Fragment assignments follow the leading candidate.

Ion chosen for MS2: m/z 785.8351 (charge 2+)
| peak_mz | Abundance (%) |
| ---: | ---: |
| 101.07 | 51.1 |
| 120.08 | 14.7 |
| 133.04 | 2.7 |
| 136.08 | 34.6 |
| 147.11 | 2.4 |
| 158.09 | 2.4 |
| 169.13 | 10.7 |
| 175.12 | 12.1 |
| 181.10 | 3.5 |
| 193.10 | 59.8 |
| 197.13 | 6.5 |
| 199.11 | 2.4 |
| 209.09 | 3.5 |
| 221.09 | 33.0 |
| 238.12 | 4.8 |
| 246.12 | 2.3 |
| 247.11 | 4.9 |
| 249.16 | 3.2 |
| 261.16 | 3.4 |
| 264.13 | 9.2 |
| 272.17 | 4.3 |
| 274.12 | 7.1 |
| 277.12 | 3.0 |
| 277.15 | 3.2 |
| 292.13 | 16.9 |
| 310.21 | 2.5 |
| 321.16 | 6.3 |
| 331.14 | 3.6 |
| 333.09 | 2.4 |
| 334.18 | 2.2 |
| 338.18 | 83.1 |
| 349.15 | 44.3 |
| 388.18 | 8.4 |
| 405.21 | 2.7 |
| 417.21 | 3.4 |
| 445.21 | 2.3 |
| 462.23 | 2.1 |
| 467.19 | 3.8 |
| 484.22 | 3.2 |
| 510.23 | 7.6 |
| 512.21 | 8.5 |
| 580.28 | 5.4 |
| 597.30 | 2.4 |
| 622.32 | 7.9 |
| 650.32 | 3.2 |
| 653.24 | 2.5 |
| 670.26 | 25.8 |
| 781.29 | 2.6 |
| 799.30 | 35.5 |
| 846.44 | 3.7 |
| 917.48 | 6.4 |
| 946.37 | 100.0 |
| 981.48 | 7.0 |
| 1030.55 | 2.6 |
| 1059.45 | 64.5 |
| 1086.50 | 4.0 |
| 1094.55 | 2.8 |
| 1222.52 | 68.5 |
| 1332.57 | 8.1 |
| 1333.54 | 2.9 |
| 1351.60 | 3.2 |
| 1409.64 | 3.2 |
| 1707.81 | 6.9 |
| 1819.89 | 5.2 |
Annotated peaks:
- y1 +R, 175.12
- y2 +Y, 338.18
- y4 +GD, 510.23
- y5 +C(+57.02), 670.26
- y6 +E, 799.30
- y7 +F, 946.37
- y8 +L, 1059.45
- y9 +Y, 1222.52
- b2 +GY, 221.09
- b3 +Q, 349.15
- b4 +Y, 512.21
- y1-17, 158.09
- y5-17, 653.24
- y6-18, 781.29
- y10-18, 1332.57
- y10-17, 1333.54
- b3-18, 331.14
- a2, 193.10
- a3, 321.16
- a4, 484.22
- internal YL-28, 249.16
- internal LF, 261.16
- internal YQ-28, 264.13
- internal FE, 277.12
- internal YL, 277.15
- internal YQ, 292.13
- internal C(+57.02)GD, 333.09
- internal QYL, 405.21
- immonium Q, 101.07
- immonium F, 120.08
- immonium C(cam), 133.04
- immonium Y, 136.08
Leading candidate: GYQYLFEC(+57.02)GDYR, 99%
Modifications: carbamidomethylation on C8; Calculated monoisotopic mass: 1569.6558 Da; Error: -0.1 ppm; Intensity explained: 84%; Bond coverage: 9 of 11; Species: Danio rerio; Observed mass: 1569.656 Da; Order not shown by the fragments: G1-Y2, G9-D10

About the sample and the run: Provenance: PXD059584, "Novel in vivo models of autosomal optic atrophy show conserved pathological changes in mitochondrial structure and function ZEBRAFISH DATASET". The sample originates from Danio rerio. The sample was digested using trypsin. Data were collected on Q Exactive. Note that fragments of known charge are reported as if singly charged.